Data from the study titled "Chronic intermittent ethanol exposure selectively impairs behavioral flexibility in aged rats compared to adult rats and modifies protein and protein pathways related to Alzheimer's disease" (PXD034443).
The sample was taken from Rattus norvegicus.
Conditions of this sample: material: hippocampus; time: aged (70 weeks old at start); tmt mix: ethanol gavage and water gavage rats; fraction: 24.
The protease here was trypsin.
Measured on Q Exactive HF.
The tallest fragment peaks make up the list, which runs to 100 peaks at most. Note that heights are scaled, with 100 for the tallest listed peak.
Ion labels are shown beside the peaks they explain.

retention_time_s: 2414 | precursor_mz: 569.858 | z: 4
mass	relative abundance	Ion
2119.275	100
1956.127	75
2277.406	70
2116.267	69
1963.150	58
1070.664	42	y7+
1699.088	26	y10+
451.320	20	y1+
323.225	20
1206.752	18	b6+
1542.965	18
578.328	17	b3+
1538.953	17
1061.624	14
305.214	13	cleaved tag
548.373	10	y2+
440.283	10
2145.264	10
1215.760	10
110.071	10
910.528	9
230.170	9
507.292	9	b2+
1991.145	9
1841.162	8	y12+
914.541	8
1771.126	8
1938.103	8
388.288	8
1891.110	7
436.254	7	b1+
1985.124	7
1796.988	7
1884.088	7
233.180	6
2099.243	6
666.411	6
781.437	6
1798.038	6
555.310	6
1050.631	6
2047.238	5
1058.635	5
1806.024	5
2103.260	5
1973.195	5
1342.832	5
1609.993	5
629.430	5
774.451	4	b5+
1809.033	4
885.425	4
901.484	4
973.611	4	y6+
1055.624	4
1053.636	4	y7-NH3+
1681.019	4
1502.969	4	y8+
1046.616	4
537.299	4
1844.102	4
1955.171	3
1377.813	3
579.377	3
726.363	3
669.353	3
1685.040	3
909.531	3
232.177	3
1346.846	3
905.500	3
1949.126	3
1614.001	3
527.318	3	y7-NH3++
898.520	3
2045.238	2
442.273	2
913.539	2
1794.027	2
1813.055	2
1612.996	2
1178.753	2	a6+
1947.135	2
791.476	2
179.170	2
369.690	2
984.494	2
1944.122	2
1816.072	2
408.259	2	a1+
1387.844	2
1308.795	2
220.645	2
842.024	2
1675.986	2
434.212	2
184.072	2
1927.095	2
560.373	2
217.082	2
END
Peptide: [TMTpro]-MAAPVK[TMTpro]PPATRPK[TMTpro] (confident, 99%)
PTMs: a TMTpro tag on the N-terminus, a TMTpro tag on K6 and a TMTpro tag on K13; Molecular formula: C85[13C]21H181N21[15N]6O24S; Calculated monoisotopic mass: 2275.4020 Da; Explained intensity: 20%; Bonds covered: 8 of 12; Precursor neutral mass: 2275.403 Da